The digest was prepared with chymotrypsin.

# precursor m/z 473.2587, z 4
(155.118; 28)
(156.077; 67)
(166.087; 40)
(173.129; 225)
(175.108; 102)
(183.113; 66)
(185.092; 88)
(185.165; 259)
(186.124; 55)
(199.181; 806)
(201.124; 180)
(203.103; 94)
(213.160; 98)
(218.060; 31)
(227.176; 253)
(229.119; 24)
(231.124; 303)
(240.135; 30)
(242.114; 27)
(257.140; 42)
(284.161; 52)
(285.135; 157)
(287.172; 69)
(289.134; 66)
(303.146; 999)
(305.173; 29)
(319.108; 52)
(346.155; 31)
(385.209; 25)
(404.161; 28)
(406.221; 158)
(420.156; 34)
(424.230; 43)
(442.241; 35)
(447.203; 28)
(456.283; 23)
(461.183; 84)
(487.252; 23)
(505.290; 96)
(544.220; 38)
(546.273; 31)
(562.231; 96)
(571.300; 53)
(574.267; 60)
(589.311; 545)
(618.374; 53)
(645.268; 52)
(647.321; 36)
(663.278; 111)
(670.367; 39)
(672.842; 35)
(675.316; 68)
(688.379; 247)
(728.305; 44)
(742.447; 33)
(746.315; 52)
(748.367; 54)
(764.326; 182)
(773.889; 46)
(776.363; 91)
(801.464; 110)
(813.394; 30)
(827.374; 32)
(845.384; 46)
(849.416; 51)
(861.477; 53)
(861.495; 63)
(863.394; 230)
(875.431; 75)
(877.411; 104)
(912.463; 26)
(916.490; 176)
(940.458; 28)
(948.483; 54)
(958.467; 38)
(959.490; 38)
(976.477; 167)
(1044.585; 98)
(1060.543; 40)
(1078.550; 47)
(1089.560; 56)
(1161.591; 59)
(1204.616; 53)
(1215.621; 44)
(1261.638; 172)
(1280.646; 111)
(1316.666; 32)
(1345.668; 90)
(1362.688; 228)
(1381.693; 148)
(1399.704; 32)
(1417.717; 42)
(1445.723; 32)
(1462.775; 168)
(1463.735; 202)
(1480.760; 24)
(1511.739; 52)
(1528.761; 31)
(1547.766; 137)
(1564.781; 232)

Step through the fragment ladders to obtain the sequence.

Taking the precursor at m/z 473.2587 with its charge of 4+, we get a neutral mass of 1889.006 Da.

y ladder, starting at 19.018 for water plus a proton, read from the C-terminus:
y1 166.087: +147.069 = F
y2 303.146: +137.059 = H
y? 589.311: +286.165 = residues left unassigned
y? 688.379: +99.068 = V
y? 801.464: +113.085 = L/I
y? 916.490: +115.026 = D
y? 1044.585: +128.095 = K
y? 1204.616: +160.031 = C(+57.02)
y? 1261.638: +57.022 = G
y? 1362.688: +101.050 = T
y? 1463.735: +101.047 = T
y? 1564.781: +101.046 = T
From: last y ion; to: whole peptide (MH+); difference: 325.23 = residues left unassigned

b series, N-terminal end first, starting from the mass of a proton (1.007):
b2 227.176: +226.169 = a gap consistent with L/I + L/I
b? 1089.560: +862.384 = residues left unassigned

Joining the ladders at b 227.176 and y 1564.781: 99.06 = V

From these steps alone: {226.169}VTTTGC[+57.0215]KDLV{286.165}HF. Read L as L or I.

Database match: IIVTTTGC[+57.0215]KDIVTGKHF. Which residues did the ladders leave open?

Gap 226.169 -> II (226.168)
Gap 286.165 -> TGK (286.164)
Peptide mass: 1889.008 Da (calculated).

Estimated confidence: 99%
Ions assigned: y1 +F = 166.09, y2 +H = 303.15, y5 +TGK = 589.31, y6 +V = 688.38, y7 +I = 801.46, y8 +D = 916.49, y9 +K = 1044.59, y10 +C[+57.0215] = 1204.62, y11 +G = 1261.64, y12 +T = 1362.69, y13 +T = 1463.74, y14 +T = 1564.78, b2 +II = 227.18, b10 = 1089.56, y2-H2O = 285.14, y5-H2O = 571.30, y6-H2O = 670.37, y12-NH3 = 1345.67, y12-H2O²⁺ = 672.84, y13-H2O = 1445.72, y14-NH3 = 1547.77, y14-H2O²⁺ = 773.89, a2 = 199.18, int(VT-CO) = 173.13, int(TT-CO) = 175.11, int(VT-H2O) = 183.11, int(TT-H2O) = 185.09, int(IV-CO) = 185.17, int(GK) = 186.12, int(VT) = 201.12, int(TT) = 203.10, int(IV) = 213.16, int(GC[+57.0215]) = 218.06, int(DI) = 229.12, int(TGK) = 287.17, int(C[+57.0215]K) = 289.13, int(TGC[+57.0215]) = 319.11, int(GC[+57.0215]K) = 346.16, int(C[+57.0215]KD) = 404.16, int(TTGC[+57.0215]) = 420.16, int(TGKH) = 424.23, int(TGC[+57.0215]K) = 447.20, int(KDIV) = 456.28, int(GC[+57.0215]KD) = 461.18